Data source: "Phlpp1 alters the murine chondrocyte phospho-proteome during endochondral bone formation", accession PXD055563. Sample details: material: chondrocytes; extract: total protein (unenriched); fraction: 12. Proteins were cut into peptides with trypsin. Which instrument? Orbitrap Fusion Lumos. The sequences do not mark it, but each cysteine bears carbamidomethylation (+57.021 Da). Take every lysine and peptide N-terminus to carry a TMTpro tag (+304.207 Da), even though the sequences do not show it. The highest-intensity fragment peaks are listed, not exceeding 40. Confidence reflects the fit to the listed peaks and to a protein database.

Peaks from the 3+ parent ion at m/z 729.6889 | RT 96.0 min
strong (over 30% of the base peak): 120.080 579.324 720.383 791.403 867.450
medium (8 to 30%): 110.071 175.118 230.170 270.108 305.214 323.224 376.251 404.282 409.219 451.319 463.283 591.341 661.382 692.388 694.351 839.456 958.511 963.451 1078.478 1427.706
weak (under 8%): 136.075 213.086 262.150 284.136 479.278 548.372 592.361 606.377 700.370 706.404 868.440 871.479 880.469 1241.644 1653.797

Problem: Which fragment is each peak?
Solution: 175.12 is y1, 262.15 is y2, 409.22 is y3, 579.32 is y5, 694.35 is y6, 791.40 is y7, 963.45 is y9, 1078.48 is y10, 376.25 is b1, 463.28 is b2, 591.34 is b3, 720.38 is b4, 867.45 is b5, 692.39 is a4, 839.46 is a5, 213.09 is int(DP), 270.11 is int(GDP), 120.08 is immonium F, 305.21 is tag ion

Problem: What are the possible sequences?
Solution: ASQEFLEDGDPDGLFSR, 0.99